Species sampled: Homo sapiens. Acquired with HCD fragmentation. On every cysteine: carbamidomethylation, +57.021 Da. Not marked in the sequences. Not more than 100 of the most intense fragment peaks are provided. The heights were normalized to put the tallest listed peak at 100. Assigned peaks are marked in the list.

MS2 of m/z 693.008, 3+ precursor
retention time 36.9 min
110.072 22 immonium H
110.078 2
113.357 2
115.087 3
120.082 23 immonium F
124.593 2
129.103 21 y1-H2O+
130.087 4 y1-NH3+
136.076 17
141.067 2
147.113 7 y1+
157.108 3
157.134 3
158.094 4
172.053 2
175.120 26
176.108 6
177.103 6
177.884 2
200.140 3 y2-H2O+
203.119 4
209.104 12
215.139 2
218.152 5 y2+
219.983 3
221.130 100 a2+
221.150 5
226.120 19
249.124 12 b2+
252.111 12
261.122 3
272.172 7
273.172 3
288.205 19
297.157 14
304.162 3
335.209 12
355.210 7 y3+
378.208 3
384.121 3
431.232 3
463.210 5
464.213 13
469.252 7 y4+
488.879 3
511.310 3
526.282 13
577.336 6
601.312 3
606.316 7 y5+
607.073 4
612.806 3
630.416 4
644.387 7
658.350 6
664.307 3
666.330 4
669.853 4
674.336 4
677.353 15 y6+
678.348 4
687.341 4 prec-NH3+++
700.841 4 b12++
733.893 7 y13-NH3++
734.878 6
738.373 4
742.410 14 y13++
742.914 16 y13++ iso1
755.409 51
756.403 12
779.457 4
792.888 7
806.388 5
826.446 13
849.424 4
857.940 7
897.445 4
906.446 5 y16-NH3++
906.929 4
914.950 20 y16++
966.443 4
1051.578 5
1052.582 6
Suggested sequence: TFDDDIRVPFGHAHNHAK (confidence 0.90)
PTMs: none | Formula: C92H133N29O27 | Monoisotopic mass: 2075.9926 Da | Explained intensity: 41% | From protein: Armadillo repeat-containing protein 6 (ARMC6, Q6NXE6) | Organism: Homo sapiens